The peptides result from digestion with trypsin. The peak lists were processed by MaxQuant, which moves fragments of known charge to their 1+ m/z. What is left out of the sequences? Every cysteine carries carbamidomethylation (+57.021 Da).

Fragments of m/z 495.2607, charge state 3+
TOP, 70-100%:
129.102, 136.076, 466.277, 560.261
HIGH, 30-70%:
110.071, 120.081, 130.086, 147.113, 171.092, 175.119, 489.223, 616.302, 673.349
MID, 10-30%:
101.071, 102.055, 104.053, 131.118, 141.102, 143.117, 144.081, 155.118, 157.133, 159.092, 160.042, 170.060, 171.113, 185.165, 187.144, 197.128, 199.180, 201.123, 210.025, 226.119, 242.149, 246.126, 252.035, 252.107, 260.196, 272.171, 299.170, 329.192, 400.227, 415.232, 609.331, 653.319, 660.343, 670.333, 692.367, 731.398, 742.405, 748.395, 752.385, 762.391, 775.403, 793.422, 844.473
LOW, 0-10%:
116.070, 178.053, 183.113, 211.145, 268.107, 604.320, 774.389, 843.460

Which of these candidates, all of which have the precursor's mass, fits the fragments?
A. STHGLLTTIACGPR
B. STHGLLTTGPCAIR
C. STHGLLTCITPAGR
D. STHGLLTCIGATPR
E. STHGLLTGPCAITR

STHGLLTTIACGPR, listed as A. Match counts for b and y ions: 8 for A, 4 for B, 4 for C, 4 for D and 3 for E.

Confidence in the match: secure, 99%
Peak annotations: y5 (560.261) | y4 (489.223) | y1 (175.119) | immonium H (110.071) | y6 (673.349) | y3 (329.192) | b8-18 (793.422) | b6 (609.331) | y2 (272.171) | b7-18 (692.367) | y7 (774.389)